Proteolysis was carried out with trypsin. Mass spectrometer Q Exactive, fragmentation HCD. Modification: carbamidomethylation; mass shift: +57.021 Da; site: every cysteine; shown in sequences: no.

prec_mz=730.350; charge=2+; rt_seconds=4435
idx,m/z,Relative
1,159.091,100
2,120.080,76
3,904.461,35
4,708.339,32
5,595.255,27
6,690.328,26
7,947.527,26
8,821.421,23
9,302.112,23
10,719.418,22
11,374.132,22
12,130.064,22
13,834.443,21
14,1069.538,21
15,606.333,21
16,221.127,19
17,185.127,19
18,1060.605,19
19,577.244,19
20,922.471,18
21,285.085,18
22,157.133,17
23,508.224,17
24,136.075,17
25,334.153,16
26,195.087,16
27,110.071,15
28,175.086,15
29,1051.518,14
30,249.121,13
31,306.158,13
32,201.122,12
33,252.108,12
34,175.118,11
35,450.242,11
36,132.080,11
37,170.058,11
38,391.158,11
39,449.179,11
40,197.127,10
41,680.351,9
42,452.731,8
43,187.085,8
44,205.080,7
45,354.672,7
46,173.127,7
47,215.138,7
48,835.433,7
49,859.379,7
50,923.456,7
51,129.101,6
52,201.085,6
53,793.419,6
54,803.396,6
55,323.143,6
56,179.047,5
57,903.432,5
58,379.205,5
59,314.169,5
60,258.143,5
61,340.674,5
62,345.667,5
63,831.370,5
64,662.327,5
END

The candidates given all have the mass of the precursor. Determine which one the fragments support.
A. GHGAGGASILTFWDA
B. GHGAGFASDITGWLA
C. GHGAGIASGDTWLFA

A fits best. Match counts for b and y ions: 12 for A, 3 for B and 5 for C.

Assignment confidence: 99%
Labelled peaks: imm H (110.071); imm F (120.080); imm W (159.091); internal SI-CO (173.127); b2+ (195.087); internal LT-H2O (197.127); internal SI (201.122); y2+ (205.080); internal LT (215.138); internal TF-CO (221.127); internal TF (249.121); b3+ (252.108); internal WD (302.112); internal FW-CO (306.158); b4+ (323.143); internal FW (334.153); b9-H2O++ (345.667); b9++ (354.672); y3+ (391.158); internal FWD (449.179); b11-H2O++ (452.731); b7+ (508.224); b8-H2O+ (577.244); b8+ (595.255); b9-H2O+ (690.328); b9+ (708.339); b10+ (821.421); b11-H2O+ (904.461); b11+ (922.471); b12-H2O+ (1051.518); b12+ (1069.538)